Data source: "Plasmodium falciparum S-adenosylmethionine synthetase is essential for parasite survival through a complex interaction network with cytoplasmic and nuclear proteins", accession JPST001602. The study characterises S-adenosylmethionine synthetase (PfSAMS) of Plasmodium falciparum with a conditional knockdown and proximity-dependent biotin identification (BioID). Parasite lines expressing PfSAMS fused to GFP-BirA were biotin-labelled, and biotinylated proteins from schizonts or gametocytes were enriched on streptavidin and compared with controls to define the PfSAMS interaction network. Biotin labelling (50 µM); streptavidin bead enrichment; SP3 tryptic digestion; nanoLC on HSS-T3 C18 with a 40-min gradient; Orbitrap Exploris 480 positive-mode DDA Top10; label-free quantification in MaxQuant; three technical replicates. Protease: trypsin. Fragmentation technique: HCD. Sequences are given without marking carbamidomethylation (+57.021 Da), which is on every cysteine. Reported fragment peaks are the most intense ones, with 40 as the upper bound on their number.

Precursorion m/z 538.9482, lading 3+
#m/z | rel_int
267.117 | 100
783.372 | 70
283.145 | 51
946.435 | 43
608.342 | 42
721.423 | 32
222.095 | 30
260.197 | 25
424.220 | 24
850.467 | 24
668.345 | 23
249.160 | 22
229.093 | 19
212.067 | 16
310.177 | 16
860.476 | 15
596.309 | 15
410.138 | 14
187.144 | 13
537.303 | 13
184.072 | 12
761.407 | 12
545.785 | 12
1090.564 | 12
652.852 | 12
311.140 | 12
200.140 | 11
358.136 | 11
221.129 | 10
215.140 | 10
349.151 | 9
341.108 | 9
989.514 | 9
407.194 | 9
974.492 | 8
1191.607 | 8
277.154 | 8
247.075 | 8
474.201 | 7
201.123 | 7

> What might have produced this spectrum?
FYLTTEVDKEEIK (99%)

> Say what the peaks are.
283.15 a2, 260.20 y2, 424.22 b3, 860.48 y7, 596.31 y10++, 761.41 y6, 545.79 y9++, 1090.56 y9, 652.85 y11++, 311.14 b2, 989.51 y8, 1191.61 y10
Probable co-eluting peptide: MYDMLNYK (2+), giving 310.18 y2, 410.14 b3, 537.30 y4, 668.35 y5, 783.37 y6, 946.44 y7